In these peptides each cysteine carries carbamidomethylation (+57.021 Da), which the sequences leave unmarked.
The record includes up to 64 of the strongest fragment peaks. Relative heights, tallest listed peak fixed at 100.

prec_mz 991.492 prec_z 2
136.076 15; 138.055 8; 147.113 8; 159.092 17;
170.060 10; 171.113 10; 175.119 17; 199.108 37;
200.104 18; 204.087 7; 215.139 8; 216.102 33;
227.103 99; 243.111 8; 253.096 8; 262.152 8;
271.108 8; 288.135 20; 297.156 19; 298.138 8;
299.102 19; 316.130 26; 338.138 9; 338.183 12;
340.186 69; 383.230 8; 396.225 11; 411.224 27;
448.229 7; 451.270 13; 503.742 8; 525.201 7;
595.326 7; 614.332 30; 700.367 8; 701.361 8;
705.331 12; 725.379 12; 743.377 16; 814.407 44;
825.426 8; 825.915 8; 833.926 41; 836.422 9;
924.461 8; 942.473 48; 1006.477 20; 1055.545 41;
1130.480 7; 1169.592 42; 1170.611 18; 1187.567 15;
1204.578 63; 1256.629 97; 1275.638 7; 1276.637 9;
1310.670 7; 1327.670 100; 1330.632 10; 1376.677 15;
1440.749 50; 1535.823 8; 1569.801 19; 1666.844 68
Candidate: WEPELASNLQAEYLYR (99%)
Molecular formula: C91H132N22O28; Explained intensity: 68%; Bonds covered: 14 of 15; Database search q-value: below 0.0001; Order not fixed by the main ion series: W1-E2
Marked peaks: y11 1327.67, internal EP 227.10, y10 1256.63, internal PEL 340.19, y14 1666.84, y12 1440.75, y7 942.47, y6 814.41, y9 1169.59, y14^2 833.93, y8 1055.55, internal EP-CO 199.11, y4 614.33, internal PELA 411.22, b2 316.13, a2 288.14, y13 1569.80, internal QA 200.10, imm. W 159.09, y1 175.12, y5 743.38, imm. Y 136.08, y3 451.27, y2 338.18, y7-H2O 924.46

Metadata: The protein sample was treated with trypsin for digestion. For these spectra the fragmentation method was HCD.